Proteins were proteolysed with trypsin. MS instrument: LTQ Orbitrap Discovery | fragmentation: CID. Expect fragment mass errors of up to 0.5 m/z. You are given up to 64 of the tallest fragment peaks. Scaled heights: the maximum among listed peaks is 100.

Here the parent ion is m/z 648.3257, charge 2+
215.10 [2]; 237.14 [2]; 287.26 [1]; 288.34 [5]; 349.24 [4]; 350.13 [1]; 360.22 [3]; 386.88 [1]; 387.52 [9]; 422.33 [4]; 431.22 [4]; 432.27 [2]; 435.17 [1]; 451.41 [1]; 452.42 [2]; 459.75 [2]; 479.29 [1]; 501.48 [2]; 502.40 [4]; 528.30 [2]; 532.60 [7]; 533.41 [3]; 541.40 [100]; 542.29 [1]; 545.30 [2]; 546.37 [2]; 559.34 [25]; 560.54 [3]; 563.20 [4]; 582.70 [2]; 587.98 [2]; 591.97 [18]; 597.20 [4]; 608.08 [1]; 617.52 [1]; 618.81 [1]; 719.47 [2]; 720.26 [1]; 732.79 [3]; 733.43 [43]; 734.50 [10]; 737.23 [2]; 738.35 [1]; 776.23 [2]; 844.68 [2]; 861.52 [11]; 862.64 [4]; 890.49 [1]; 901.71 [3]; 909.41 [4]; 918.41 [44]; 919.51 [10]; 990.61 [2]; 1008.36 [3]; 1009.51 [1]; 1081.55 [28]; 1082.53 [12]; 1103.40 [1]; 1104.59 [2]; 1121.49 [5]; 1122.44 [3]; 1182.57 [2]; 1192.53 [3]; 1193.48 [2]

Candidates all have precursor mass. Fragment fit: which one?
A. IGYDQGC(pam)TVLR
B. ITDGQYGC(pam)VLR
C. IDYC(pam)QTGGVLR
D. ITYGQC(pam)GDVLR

D (ITYGQC(pam)GDVLR). Count the b and y ions that match: 10 for A, 12 for B, 9 for C and 20 for D.

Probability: 0.90
What each peak is: 288.34 [y2 +LR] | 387.52 [y3 +V] | 502.40 [y4 +D] | 559.34 [y5 +G] | 733.43 [y6 +C(pam)] | 861.52 [y7 +Q] | 431.22 [y7++] | 918.41 [y8 +G] | 1081.55 [y9 +Y] | 541.40 [y9++] | 1182.57 [y10 +T] | 591.97 [y10++] | 215.10 [b2 +IT] | 563.20 [b5 +YGQ] | 737.23 [b6 +C(pam)] | 909.41 [b8 +GD] | 1008.36 [b9 +V] | 1121.49 [b10 +L] | 360.22 [b3-H2O] | 545.30 [b5-H2O] | 546.37 [b5-NH3] | 719.47 [b6-H2O] | 734.50 [y6 isotope] | 738.35 [b6 isotope] | 862.64 [y7 isotope] | 919.51 [y8 isotope] | 1009.51 [b9 isotope] | 1082.53 [y9 isotope] | 1122.44 [b10 isotope]